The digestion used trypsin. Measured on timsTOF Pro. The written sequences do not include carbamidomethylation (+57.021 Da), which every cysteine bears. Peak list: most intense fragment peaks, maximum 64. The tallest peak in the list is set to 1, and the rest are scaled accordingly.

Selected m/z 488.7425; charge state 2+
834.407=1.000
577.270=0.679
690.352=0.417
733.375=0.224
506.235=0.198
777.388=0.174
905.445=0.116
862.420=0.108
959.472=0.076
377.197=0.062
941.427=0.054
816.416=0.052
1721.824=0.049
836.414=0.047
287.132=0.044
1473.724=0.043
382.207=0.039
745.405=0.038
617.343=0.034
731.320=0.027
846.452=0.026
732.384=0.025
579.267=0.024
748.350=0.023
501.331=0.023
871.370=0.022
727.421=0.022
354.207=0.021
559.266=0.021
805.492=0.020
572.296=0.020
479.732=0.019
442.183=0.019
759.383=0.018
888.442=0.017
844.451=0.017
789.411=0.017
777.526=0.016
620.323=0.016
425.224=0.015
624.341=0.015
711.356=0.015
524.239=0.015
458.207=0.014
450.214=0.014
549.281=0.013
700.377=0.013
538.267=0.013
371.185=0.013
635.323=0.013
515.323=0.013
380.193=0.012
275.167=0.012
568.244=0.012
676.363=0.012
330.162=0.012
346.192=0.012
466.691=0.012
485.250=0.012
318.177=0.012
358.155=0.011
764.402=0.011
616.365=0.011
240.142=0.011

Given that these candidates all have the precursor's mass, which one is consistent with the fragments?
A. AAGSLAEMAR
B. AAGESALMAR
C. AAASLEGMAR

(A)

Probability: 0.99
Fragment ions: {"287.13": "b4", "377.20": "y3", "380.19": "y7-H2O^2", "382.21": "b5-H2O", "479.73": "prec-H2O^2", "506.24": "y4", "559.27": "y5-H2O", "577.27": "y5", "690.35": "y6", "759.38": "y7-H2O", "777.39": "y7", "834.41": "y8", "905.45": "y9"}